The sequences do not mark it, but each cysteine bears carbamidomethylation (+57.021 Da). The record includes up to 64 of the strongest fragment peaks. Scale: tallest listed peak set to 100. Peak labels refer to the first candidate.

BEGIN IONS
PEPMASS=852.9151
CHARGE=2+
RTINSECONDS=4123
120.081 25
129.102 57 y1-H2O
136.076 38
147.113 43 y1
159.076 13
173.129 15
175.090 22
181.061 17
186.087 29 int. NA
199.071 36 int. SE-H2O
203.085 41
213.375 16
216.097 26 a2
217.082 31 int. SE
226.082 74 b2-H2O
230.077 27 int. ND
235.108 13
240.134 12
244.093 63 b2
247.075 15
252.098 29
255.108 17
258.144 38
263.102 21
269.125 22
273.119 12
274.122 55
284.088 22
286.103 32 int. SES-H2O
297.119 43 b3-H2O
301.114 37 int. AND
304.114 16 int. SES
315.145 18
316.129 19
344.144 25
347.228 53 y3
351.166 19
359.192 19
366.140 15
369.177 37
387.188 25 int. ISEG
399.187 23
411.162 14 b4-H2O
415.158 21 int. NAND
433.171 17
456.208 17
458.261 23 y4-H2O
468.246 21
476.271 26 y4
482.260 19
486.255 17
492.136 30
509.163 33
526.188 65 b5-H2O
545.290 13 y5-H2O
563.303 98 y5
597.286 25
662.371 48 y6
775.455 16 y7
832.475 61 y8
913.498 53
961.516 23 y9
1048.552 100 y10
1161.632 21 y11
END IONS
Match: ENANDISEGLVSESLK (0.99)
Molecular formula: C70H117N19O30; Theoretical neutral mass: 1703.8214 Da; Precursor mass error: -3.4 ppm; Termini: one end was not made by the enzyme; Residues whose order the peaks leave open: E1-N2, A3-D5, S14-L15

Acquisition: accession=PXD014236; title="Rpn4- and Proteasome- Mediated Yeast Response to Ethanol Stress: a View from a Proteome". The analysed material came from Saccharomyces cerevisiae. Baker's yeast strains (wild type, RPN4 deletion, and reduced-proteasome PRE1 promoter mutant) were exposed briefly to ethanol. The proteomes were compared to see how the ubiquitin-proteasome system and Rpn4 shape the ethanol stress response. Recorded for this sample: medium: YPD. The proteins underwent trypsin digestion. Mass spectrometer used: Q Exactive HF.